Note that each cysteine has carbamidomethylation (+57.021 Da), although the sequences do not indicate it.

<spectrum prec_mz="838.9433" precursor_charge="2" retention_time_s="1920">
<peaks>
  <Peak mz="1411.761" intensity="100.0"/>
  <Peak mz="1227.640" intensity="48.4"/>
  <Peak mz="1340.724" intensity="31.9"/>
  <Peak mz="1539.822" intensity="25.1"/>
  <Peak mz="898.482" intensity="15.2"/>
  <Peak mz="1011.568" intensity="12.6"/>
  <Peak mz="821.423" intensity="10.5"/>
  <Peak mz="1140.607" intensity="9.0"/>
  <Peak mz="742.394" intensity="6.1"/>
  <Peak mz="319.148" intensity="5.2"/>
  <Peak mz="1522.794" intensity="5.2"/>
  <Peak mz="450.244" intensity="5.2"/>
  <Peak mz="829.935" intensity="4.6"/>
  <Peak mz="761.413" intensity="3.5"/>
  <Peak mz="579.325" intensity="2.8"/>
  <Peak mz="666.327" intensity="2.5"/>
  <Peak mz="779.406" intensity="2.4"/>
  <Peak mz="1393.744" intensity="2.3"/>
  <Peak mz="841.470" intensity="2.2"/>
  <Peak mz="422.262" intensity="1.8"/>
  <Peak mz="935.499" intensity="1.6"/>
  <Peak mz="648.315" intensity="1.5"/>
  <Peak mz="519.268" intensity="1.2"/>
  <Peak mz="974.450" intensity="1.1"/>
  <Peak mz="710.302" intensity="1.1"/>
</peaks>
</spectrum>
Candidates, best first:
* HQAISELGVYGAYLR (confidence 99%)
Modifications: none | Molecular formula: C76H117N21O22 | Calculated mass: 1675.8682 Da | Share of listed intensity explained: 94% | Backbone bonds with an ion: 9 of 14 | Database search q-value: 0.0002 | Stretches of unproven order: G8-V9, G11-R15
Assigned peaks:
579.325  y5
742.394  y6
898.482  y8
1011.568  y9
1140.607  y10
1227.640  y11
1340.724  y12
1411.761  y13
1539.822  y14
450.244  b4
666.327  b6
779.406  b7
935.499  b9
1393.744  y13-H2O
1522.794  y14-NH3
761.413  y14-H2O^2
319.148  b3-H2O
519.268  b5-H2O
648.315  b6-H2O
829.935  p-H2O^2

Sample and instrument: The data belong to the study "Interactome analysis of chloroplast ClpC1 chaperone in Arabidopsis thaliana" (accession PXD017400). The specimen is from Arabidopsis thaliana. Conditions of this sample: material: rosette leaf, StrepTactin affinity eluate. Cleavage enzyme: trypsin. The spectra were recorded on Q Exactive.